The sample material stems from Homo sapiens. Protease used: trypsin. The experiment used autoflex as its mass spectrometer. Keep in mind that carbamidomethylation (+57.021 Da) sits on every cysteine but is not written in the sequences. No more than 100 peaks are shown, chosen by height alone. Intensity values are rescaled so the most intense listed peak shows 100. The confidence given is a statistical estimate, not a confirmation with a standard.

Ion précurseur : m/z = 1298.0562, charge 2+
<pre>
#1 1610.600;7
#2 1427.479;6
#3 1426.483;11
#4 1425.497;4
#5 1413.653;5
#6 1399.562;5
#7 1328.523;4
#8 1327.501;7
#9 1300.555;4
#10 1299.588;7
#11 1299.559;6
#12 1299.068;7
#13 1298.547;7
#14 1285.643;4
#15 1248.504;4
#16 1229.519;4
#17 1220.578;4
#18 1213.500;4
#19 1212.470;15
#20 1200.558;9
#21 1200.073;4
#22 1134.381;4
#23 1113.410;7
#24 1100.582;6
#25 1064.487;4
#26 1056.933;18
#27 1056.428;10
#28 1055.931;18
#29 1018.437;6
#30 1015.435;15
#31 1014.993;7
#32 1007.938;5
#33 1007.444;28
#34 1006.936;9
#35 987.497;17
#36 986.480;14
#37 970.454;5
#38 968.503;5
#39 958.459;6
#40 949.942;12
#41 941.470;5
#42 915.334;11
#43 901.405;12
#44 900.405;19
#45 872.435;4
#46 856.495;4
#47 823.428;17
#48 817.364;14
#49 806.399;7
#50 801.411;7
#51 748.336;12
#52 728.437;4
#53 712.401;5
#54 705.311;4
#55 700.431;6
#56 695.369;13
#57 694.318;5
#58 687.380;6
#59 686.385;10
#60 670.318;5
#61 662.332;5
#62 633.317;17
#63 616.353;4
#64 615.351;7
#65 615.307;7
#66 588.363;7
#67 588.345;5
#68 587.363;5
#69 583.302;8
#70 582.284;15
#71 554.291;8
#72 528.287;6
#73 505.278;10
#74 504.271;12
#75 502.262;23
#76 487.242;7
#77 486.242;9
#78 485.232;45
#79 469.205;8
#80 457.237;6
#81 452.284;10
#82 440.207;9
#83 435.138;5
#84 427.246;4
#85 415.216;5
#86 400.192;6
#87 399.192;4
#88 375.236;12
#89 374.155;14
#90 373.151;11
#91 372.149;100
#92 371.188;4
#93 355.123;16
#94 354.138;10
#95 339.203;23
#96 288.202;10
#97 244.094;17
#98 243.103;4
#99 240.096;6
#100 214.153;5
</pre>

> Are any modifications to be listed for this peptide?
Yes, phosphorylation on T14 and phosphorylation on S15.

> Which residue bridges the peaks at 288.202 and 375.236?
The gap amounts to 87.034; the matching residue is serine (S) at residue mass 87.032.

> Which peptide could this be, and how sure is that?
NEQLPLQYLADVDT(+79.97)S(+79.97)DEESIR
How sure: 0.99

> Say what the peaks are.
288.202 y2, 375.236 y3, 504.271 y4, 633.317 y5, 748.336 y6, 915.334 y7, 1425.497 y11, 1055.931 y17++, 244.094 b2, 372.149 b3, 485.232 b4, 582.284 b5, 695.369 b6, 823.428 b7, 986.480 b8, 1285.643 b11, 615.307 y5-H2O, 817.364 y7-H3PO4, 1113.410 y9-H3PO4, 1212.470 y10-H3PO4, 1327.501 y11-H3PO4, 1006.936 y17-H3PO4++, 354.138 b3-H2O, 355.123 b3-NH3, 806.399 b7-NH3, 968.503 b8-H2O, 457.237 a4, 554.291 a5, 339.203 QLP internal, 371.188 EQL internal, 452.284 QLPL internal, 502.262 PLQY internal, 615.351 PLQYL internal, 686.385 PLQYLA internal, 373.151 b3 isotope, 616.353 PLQYL internal isotope, 1056.428 y17++ isotope, 1056.933 y17++ 2nd isotope

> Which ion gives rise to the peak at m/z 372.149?
The ion observed at m/z 372.149 is b3. It represents the first 3 residues (NEQ), charge 1+.